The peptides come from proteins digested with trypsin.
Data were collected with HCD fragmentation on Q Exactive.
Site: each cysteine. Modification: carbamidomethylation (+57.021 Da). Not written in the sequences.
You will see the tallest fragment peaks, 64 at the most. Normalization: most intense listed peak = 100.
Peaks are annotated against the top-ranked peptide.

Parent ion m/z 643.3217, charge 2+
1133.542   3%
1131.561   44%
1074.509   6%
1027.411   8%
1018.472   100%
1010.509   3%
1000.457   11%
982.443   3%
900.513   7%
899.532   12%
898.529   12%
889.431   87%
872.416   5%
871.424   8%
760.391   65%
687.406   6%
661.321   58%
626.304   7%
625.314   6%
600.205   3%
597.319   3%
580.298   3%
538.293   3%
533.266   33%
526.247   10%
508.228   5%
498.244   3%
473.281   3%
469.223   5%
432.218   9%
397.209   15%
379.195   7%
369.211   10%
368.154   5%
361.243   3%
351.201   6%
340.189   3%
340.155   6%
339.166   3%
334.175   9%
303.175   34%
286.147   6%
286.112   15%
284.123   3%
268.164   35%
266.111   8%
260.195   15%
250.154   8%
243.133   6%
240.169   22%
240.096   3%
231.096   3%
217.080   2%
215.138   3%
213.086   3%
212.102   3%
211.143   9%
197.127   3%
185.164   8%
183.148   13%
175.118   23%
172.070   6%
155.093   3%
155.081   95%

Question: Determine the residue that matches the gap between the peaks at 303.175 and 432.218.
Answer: Observed difference: 129.043. Matching residue: glutamate (E). Residue mass: 129.043.

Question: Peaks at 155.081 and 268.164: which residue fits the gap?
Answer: The residue mass of leucine or isoleucine (L/I) is 113.084, which matches the gap of 113.083.

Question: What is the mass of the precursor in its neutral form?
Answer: By the relation M = (m/z − 1.00728) × 2, M is 1284.629 Da.

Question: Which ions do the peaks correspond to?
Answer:
ion	m/z
y1	175.118
y2	303.175
y3	432.218
y4	533.266
y5	661.321
y6	760.391
y7	889.431
y8	1018.472
y9	1131.561
b2	155.081
b3	268.164
b4	397.209
b5	526.247
b6	625.314
y2-NH3	286.147
y7-H2O	871.424
y8-H2O	1000.457
b3-H2O	250.154
b4-H2O	379.195
a3	240.169
a4	369.211
a6	597.319
internal-PL-CO	183.148
internal-PL	211.143
internal-TE-H2O	213.086
internal-LE-CO	215.138
internal-TE	231.096
internal-LE	243.133
internal-PLEE	469.223

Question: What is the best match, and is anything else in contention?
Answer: GPLEEVQTEQR
P(correct): 99%

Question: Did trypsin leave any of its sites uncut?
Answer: No.